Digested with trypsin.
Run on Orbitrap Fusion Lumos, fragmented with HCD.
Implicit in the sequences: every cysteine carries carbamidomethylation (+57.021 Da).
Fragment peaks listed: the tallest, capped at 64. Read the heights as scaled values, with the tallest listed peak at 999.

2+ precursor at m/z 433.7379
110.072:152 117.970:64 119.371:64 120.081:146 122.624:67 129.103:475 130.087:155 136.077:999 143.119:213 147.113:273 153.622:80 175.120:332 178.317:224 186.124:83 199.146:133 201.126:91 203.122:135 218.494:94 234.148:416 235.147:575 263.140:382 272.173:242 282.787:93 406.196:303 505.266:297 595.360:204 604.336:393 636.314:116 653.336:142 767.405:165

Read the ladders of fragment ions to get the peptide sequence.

Precursor m/z 433.7379 at 2+ works out to 865.461 Da neutral mass.

y ions, from the C-terminus, starting at water plus a proton (19.018):
y1 147.113: +128.095 = K
y2 234.148: +87.035 = S
y4 406.196: +172.048 = possibly D + G
y5 505.266: +99.070 = V
y6 604.336: +99.070 = V
y7 767.405: +163.069 = Y
Remaining mass between the last y ion and MH+: 99.06 = V

From these steps alone: VYVV[172.048]SK.

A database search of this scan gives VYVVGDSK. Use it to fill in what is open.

GD accounts for the 172.048 gap (calc. 172.048).
The peptide's calculated mass is 865.455 Da.

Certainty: 99%
Peak annotations: 136.077: imm(Y) | 235.147: a2 | 129.103: y1-H2O | 234.148: y2 | 604.336: y6 | 263.140: b2 | 406.196: y4 | 505.266: y5 | 147.113: y1 | 767.405: y7 | 130.087: y1-NH3 | 199.146: int(VV)